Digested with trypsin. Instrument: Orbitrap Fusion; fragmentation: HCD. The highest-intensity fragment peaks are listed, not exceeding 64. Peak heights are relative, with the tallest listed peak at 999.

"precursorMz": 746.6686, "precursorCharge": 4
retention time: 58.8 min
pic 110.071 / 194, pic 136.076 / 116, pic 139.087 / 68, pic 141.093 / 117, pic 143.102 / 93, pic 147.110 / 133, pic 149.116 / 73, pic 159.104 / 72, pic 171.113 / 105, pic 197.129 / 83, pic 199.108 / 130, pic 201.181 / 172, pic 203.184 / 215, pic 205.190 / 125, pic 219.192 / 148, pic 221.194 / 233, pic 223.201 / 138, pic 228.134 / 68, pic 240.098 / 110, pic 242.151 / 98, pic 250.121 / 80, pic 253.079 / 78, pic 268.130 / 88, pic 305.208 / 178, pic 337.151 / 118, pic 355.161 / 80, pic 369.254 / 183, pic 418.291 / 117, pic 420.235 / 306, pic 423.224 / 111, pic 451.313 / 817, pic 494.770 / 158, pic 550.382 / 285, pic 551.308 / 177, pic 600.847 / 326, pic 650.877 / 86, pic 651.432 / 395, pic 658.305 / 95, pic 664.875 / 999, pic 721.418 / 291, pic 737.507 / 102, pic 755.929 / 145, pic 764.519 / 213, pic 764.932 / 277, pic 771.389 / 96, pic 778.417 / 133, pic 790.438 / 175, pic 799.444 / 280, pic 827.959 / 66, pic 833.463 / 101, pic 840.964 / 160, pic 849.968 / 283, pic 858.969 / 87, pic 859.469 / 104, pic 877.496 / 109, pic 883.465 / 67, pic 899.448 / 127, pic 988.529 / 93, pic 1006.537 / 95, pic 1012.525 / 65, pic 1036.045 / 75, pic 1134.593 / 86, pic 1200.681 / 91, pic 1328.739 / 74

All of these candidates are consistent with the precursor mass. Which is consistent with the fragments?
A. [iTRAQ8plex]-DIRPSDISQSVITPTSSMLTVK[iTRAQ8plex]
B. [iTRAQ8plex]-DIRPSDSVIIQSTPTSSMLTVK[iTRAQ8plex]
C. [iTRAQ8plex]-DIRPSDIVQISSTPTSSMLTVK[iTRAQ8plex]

Select C ([iTRAQ8plex]-DIRPSDIVQISSTPTSSMLTVK[iTRAQ8plex]).

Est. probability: 99%
Fragment annotation: 451.313 y(1); 550.382 y(2); 651.432 y(3); 764.519 y(4); 420.235 b(1); 988.529 b(6); 494.770 b(6)(2+); 551.308 b(7)(2+); 1200.681 b(8); 600.847 b(8)(2+); 1328.739 b(9); 664.875 b(9)(2+); 721.418 b(10)(2+); 764.932 b(11)(2+); 858.969 b(13)(2+); 755.929 b(11)-H2O(2+); 799.444 b(12)-H2O(2+); 849.968 b(13)-H2O(2+); 1036.045 b(17)-H2O(2+); 171.113 int. TP-CO; 199.108 int. TP; 228.134 int. VQ; 242.151 int. QI; 305.208 tag ion; 859.469 b(13)(2+) 13C